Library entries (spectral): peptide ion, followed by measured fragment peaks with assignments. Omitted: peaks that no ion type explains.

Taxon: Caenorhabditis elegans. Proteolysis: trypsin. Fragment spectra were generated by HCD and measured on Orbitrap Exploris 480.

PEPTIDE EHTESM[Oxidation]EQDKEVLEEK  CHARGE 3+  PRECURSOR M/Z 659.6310
653.622,100 precursor-H2O+++
267.107,84 b2+
855.890,61 y14++
249.097,60 b2-H2O+
276.154,50 y2+
147.112,40 y1+
129.102,36 y1-H2O+
823.891,25 y14-CH4SO++
616.609,25 y15+++
258.143,23 y2-H2O+
350.145,20 b3-H2O+
746.384,16 y6+
130.086,16 y1-NH3+
805.365,15 y13++
740.836,14 y12++
847.372,14 y14-NH3++
672.263,14 b11-NH3++
721.291,14 b12-H2O++
638.293,14 precursor-CH4SO+++
989.517,11 y8+
874.480,11 y7+
518.278,11 y4+
239.114,11 a2+
671.763,10 b11-H2O++
796.359,9 y13-H2O++
405.198,9 y3+
437.740,9 y7++
Match confidence: almost certain

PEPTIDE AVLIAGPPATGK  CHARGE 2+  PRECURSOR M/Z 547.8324
698.379,100 y8+
171.112,56 b2+
284.196,55 b3+
627.342,52 y7+
570.320,32 y6+
811.467,31 y9+
143.117,30 a2+
199.179,27 int. LI-CO
609.330,18 y7-H2O+
227.174,12 int. LI
924.541,11 y10+
355.232,9 int. LIAG
129.102,9 y1-H2O+
397.279,8 b4+
473.273,8 y5+
185.164,7 int. VL-CO
305.180,5 y3+
242.149,5 int. IAG
185.128,4 int. IA
298.210,3 int. LIA
213.159,3 int. VL
Match confidence: almost certain

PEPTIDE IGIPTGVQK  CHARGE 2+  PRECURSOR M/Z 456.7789
629.358,100 y6+
315.183,25 y6++
171.112,17 b2+
799.465,17 y8+
532.307,9 y5+
275.170,8 y2+
129.102,7 y1-H2O+
431.259,7 y4+
355.196,7 int. PTGV
483.255,7 int. PTGVQ
258.142,6 y2-NH3+
147.112,5 y1+
257.158,4 y2-H2O+
611.345,4 y6-H2O+
742.438,4 y7+
143.117,4 a2+
284.194,3 b3+
256.127,3 int. PTG
130.085,3 y1-NH3+
Match confidence: almost certain

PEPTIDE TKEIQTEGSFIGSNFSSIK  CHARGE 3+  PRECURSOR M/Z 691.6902
839.420,100 y8+
120.080,79 immonium F
129.102,65 y1-H2O+
952.506,25 y9+
1121.550,23 b10+
233.164,23 int. FI-CO
782.395,17 y7+
147.112,16 y1+
974.478,15 b9+
683.373,12 b6-H2O+
956.463,12 b9-H2O+
1104.539,11 b10-NH3+
1103.538,11 b10-H2O+
821.411,8 y8-H2O+
695.375,8 y6+
201.123,8 int. SI
347.225,8 y3+
581.325,8 y5+
830.416,7 b7+
434.258,7 y4+
600.329,6 b5+
261.160,5 int. FI
130.086,5 y1-NH3+
Match confidence: almost certain